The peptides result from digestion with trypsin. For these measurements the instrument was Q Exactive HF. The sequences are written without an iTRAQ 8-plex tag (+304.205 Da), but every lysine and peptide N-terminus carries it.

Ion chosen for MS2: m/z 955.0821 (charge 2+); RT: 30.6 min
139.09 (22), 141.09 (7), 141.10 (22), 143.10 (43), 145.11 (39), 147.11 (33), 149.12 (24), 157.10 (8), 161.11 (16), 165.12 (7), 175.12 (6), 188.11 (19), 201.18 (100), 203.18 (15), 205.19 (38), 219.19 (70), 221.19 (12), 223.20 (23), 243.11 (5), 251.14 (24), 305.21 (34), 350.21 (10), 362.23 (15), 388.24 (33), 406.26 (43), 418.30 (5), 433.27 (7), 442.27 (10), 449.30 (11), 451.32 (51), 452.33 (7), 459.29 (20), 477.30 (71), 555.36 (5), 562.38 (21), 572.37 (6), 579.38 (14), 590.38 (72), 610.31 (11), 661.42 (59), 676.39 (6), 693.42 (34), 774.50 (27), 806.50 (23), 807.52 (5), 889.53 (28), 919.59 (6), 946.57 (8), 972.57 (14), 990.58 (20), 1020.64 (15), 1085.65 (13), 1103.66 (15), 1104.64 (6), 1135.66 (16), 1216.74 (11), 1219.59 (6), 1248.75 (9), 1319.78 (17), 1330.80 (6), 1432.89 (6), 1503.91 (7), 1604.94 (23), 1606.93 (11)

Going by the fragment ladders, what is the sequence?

Precursor record: m/z 955.0821 | charge 2+ | neutral mass 1908.150 Da.

y series | from C-terminus | start H2O + H+ (19.018):
y1 451.32: +432.30 = K(+304.21)
y2 579.38: +128.06 = Q
y3 693.42: +114.04 = N
y4 806.50: +113.08 = L/I
y5 919.59: +113.09 = L/I
y6 1020.64: +101.05 = T
y7 1135.66: +115.02 = D
y8 1248.75: +113.09 = L/I
y9 1319.78: +71.03 = A
y11 1503.91: +184.13 = a gap that could be A + L/I
Interval from the last y ion to the full peptide (MH+): 405.25 = T with the terminal +304.21

b series, N-terminal residue first, counted from a proton (1.007):
b1 406.26: +405.25 = T with the terminal +304.21
b2 477.30: +71.04 = A
b3 590.38: +113.08 = L/I
b4 661.42: +71.04 = A
b5 774.50: +113.08 = L/I
b6 889.53: +115.03 = D
b7 990.58: +101.05 = T
b8 1103.66: +113.08 = L/I
b9 1216.74: +113.08 = L/I
Beyond the last b ion, up to the whole peptide (MH+, less water): 674.41 = an unresolved gap

It matches TAIAIDTIINQK, which is 1908.151 Da by calculation. Note that the steps do not separate L from I.

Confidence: high
Identified fragments: int. NQ at 243.11, cleaved tag at 305.21, b1 at 406.26, a2 at 449.30, y1 at 451.32, b2-H2O at 459.29, b2 at 477.30, a3 at 562.38, b3-H2O at 572.37, y2 at 579.38, b3 at 590.38, b4 at 661.42, y3-NH3 at 676.39, y3 at 693.42, b5 at 774.50, y4 at 806.50, b6 at 889.53, y5 at 919.59, prec-NH3^2 at 946.57, b7-H2O at 972.57, b7 at 990.58, y6 at 1020.64, b8-H2O at 1085.65, b8 at 1103.66, y7 at 1135.66, b9 at 1216.74, y8 at 1248.75, y9 at 1319.78, y11 at 1503.91